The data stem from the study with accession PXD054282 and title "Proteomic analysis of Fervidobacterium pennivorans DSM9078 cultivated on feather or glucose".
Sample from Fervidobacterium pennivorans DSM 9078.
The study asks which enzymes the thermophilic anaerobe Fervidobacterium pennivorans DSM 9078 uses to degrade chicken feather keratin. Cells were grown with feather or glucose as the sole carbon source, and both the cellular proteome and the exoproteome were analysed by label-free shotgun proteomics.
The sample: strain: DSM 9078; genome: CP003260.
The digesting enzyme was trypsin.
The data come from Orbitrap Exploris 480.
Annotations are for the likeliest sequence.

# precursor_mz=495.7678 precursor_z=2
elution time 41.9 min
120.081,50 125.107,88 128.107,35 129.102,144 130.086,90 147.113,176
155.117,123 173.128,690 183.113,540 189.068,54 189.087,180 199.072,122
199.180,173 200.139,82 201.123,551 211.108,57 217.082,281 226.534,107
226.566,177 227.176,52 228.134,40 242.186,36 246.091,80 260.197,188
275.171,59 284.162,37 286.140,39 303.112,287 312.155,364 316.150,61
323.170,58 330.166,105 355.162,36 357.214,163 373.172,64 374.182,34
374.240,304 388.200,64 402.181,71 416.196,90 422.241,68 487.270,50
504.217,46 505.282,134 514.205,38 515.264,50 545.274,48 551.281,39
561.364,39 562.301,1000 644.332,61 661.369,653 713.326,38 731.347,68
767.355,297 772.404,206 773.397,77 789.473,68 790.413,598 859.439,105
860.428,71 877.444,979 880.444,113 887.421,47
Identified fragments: 147.113 [y1+ +K], 260.197 [y2+ +L], 374.240 [y3+ +N], 505.282 [y4+ +M], 562.301 [y5+ +G], 661.369 [y6+ +V], 790.413 [y7+ +E], 877.444 [y8+ +S], 201.123 [b2+ +LS], 330.166 [b3+ +E], 129.102 [y1-H2O+], 130.086 [y1-NH3+], 242.186 [y2-H2O+], 357.214 [y3-NH3+], 487.270 [y4-H2O+], 545.274 [y5-NH3+], 772.404 [y7-H2O+], 859.439 [y8-H2O+], 183.113 [b2-H2O+], 312.155 [b3-H2O+], 713.326 [b7-H2O+], 173.128 [a2+], 189.068 [internal GM], 189.087 [internal SE-CO], 199.072 [internal SE-H2O], 200.139 [internal NL-CO], 217.082 [internal SE], 228.134 [internal NL], 246.091 [internal MN], 286.140 [internal EVG], 303.112 [internal GMN], 316.150 [internal SEV], 373.172 [internal SEVG], 402.181 [internal VGMN], 416.196 [internal GMNL]
Suggested sequence: LSEVGMNLK (0.99)
PTMs: none | Precursor error: -0.5 ppm | Intensity explained: 79% | Backbone bonds with an ion: 8 of 8 | From protein: Transcriptional regulator with HTH domain and aminotransferase domain (Ferpe_0343, H9UAE1) | Observed mass: 989.521 Da